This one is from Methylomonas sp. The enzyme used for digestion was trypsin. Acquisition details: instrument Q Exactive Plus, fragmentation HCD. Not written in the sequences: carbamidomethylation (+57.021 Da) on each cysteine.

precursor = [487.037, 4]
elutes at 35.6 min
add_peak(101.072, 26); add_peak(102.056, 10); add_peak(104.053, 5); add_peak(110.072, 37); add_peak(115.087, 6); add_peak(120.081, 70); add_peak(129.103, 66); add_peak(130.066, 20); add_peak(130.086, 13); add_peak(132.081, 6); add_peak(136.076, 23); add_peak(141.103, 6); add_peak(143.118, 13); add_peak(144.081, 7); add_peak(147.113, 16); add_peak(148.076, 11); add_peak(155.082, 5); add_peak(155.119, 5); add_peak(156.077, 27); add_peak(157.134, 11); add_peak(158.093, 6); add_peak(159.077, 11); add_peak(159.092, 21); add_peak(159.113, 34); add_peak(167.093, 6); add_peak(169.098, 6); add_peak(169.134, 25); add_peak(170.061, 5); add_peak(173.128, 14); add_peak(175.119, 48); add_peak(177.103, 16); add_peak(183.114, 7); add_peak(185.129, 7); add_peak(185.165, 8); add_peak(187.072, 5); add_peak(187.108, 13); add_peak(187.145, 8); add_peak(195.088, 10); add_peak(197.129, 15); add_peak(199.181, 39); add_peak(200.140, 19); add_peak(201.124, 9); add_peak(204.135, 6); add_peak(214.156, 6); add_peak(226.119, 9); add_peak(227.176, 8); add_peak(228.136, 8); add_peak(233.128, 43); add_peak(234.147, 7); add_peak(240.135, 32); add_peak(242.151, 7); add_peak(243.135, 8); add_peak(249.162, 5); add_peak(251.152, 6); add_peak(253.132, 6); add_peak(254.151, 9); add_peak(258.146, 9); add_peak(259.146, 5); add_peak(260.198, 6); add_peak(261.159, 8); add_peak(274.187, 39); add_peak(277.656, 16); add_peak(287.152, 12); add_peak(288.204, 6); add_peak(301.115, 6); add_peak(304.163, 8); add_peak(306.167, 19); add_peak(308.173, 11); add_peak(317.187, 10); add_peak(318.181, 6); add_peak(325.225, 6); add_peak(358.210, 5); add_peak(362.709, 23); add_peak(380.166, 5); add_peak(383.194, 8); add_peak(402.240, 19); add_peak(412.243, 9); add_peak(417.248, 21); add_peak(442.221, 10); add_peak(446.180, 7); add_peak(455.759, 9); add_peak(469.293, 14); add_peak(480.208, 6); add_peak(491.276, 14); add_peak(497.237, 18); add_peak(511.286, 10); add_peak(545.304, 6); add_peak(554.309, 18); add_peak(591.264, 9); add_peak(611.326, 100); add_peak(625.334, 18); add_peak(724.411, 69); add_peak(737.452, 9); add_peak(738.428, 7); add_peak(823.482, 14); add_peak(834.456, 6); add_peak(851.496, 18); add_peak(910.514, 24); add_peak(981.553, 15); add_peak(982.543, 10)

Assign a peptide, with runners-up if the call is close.
#1 LLKPVGENIASVIGHLER [0.99]

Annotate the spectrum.
102.056 imm(E)
110.072 imm(H)
158.093 y1-NH3
169.134 b3-H2O++
175.119 y1
199.181 a2
227.176 b2
240.135 internal ASV-H2O
254.151 internal PVG
258.146 internal ASV
277.656 y4++
301.115 internal GEN
304.163 y2
306.167 y5++
308.173 internal IGH
325.225 internal KPV
362.709 y6++
383.194 internal PVGE
412.243 y7++
417.248 y3
455.759 y8++
491.276 y9++
497.237 internal PVGEN
554.309 y4
611.326 y5
724.411 y6
737.452 b7
823.482 y7
851.496 b8
910.514 y8
981.553 y9